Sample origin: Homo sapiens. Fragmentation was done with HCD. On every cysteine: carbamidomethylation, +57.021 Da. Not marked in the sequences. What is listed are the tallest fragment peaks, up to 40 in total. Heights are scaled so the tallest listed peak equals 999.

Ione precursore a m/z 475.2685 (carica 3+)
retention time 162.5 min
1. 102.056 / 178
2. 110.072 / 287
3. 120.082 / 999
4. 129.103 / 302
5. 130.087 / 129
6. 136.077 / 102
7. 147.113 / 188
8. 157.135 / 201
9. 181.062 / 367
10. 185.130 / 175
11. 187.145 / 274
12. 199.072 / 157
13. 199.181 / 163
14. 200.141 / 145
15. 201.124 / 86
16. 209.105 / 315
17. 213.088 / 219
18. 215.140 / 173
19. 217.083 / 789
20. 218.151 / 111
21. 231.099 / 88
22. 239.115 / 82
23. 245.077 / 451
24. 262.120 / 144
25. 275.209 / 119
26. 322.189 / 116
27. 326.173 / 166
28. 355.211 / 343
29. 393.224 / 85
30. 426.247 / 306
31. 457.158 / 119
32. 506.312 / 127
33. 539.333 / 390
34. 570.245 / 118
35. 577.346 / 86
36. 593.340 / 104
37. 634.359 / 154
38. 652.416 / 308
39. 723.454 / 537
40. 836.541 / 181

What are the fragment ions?
y1 147.113
y2 218.151
y3 355.211
y4 426.247
y5 539.333
y6 652.416
y7 723.454
y8 836.541
b2 245.077
y1-H2O 129.103
y1-NH3 130.087
y2-H2O 200.141
y2-NH3 201.124
b4-H2O 457.158
b5-H2O 570.245
a2 217.083
IA-CO internal 157.135
IA internal 185.130
TL-CO internal 187.145
AH internal 209.105
ET-H2O internal 213.088
TL internal 215.140
ET internal 231.099
LAH internal 322.189
LAHA internal 393.224
imm(E) 102.056
imm(H) 110.072

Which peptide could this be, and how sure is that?
  DEETLIALLAHAK | 99%

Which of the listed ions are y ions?
y1, y2, y3, y4, y5, y6, y7 and y8.

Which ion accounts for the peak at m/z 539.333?
m/z 539.333 is labelled y5, which refers to the last 5 residues (LAHAK), charge 1+.

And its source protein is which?
Peptidyl-tRNA hydrolase 2, mitochondrial (PTRH2, Q9Y3E5), residues 122 to 134.